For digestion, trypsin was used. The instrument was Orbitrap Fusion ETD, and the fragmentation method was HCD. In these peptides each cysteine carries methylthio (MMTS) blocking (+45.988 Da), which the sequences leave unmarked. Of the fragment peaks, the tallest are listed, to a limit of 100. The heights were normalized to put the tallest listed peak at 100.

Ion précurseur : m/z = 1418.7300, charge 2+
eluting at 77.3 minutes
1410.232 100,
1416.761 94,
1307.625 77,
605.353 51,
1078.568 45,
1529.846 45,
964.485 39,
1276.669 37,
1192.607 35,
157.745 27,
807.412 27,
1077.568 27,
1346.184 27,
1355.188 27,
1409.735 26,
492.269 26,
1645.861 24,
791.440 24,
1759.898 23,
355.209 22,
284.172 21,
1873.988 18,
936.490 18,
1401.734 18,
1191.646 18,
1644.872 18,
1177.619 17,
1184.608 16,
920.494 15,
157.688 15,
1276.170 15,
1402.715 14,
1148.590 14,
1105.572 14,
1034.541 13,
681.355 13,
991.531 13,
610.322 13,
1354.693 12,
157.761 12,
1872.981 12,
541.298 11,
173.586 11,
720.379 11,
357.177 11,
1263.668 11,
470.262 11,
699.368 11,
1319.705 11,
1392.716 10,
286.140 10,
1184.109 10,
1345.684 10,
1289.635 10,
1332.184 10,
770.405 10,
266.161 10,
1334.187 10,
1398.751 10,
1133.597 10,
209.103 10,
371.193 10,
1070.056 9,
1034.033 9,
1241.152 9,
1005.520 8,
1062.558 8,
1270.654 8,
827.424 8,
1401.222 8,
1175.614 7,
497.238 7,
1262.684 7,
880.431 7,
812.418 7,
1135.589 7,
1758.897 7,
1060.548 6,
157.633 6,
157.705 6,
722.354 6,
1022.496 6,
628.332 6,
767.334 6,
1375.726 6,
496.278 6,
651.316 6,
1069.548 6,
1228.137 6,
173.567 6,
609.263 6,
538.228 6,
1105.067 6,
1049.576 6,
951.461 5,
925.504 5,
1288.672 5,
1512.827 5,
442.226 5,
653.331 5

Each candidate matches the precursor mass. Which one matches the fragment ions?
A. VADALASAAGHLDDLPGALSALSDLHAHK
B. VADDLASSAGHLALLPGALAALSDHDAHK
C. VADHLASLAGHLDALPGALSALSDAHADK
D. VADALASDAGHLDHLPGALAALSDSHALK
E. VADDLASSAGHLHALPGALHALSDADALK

A, sequence VADALASAAGHLDDLPGALSALSDLHAHK. The counts of b and y ions that match are 38 for A, 8 for B, 5 for C, 10 for D and 3 for E.

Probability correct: 99%
Identified fragments:
* 209.103 = int HA
* 266.161 = y2-H2O
* 284.172 = y2
* 286.140 = b3
* 355.209 = y3
* 357.177 = b4
* 371.193 = int ADAL
* 470.262 = b5
* 492.269 = y4
* 541.298 = b6
* 605.353 = y5
* 610.322 = b7-H2O
* 628.332 = b7
* 681.355 = b8-H2O
* 699.368 = b8
* 720.379 = y6
* 770.405 = b9
* 807.412 = y7
* 827.424 = b10
* 920.494 = y8
* 936.490 = a11
* 964.485 = b11
* 991.531 = y9
* 1005.520 = y19^2
* 1034.033 = y20^2
* 1034.541 = y20^2 M+1
* 1049.576 = a12
* 1060.548 = y10-H2O
* 1069.548 = y21^2
* 1070.056 = y21^2 M+1
* 1077.568 = b12
* 1078.568 = y10
* 1105.067 = y22^2
* 1105.572 = y22^2 M+1
* 1148.590 = y23^2
* 1184.109 = y24^2
* 1184.608 = y24^2 M+1
* 1191.646 = y11
* 1192.607 = b13
* 1262.684 = y12
* 1276.170 = y26^2
* 1276.669 = y26^2 M+1
* 1307.625 = b14
* 1319.705 = y13
* 1345.684 = b28^2
* 1346.184 = b28^2 M+1
* 1398.751 = y14-H2O
* 1409.735 = p-H2O^2
* 1410.232 = p-NH3^2
* 1416.761 = y14
* 1512.827 = y15-NH3
* 1529.846 = y15
* 1644.872 = y16
* 1645.861 = y16 M+1
* 1758.897 = b19
* 1759.898 = y17
* 1872.981 = y18
* 1873.988 = y18 M+1